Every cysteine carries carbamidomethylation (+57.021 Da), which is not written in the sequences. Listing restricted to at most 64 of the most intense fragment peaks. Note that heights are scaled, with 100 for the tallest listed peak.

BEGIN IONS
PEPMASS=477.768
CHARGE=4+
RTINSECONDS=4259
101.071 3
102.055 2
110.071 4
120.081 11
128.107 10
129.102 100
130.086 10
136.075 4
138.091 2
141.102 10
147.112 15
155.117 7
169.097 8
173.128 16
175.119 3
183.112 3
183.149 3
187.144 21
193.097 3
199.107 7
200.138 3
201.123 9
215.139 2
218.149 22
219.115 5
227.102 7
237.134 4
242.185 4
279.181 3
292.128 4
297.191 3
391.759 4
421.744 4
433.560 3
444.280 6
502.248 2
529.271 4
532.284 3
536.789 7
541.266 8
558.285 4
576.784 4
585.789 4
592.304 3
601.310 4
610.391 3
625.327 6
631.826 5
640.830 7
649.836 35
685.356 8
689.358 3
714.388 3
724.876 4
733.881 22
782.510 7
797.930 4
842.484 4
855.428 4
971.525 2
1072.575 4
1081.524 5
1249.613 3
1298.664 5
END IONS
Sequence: VTIKPAPETEKRPQDAK
Certainty: 99%
Modifications: none
Theoretical neutral mass: 1907.0476 Da
Matched intensity: 76%
Cleavages seen: 13 of 16
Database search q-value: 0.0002
Source protein: Complement C3 (C3, P01024)
Species: Homo sapiens
Neutral mass: 1907.043 Da
Explained peaks: 101.071 (immonium Q) | 102.055 (immonium E) | 129.102 (y1-18) | 130.086 (y1-17) | 141.102 (int PA-28) | 147.112 (y1) | 169.097 (int PA) | 173.128 (a2) | 183.112 (b2-18) | 187.144 (int TI-28) | 199.107 (int PE-28) | 200.138 (y2-18) | 201.123 (b2) | 215.139 (int TI) | 218.149 (y2) | 227.102 (int PE) | 242.185 (int IK) | 297.191 (int KPA) | 421.744 (y7^2) | 433.560 (y11^3) | 532.284 (y14^3) | 536.789 (y9^2) | 541.266 (y5-17) | 558.285 (y5) | 592.304 (y10-18^2) | 601.310 (y10^2) | 610.391 (b6) | 640.830 (y11-18^2) | 649.836 (y11^2) | 685.356 (y12^2) | 714.388 (y6) | 724.876 (y13-18^2) | 733.881 (y13^2) | 797.930 (y14^2) | 842.484 (y7) | 971.525 (y8) | 1072.575 (y9) | 1298.664 (y11)

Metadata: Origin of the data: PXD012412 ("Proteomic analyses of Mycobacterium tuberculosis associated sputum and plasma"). Organisms in this study: Mycobacterium tuberculosis and Homo sapiens. Sample conditions: material: blood plasma; extract: FASP tryptic digest. Proteins were cut into peptides with trypsin. Spectra were acquired by HCD fragmentation; the instrument was Q Exactive.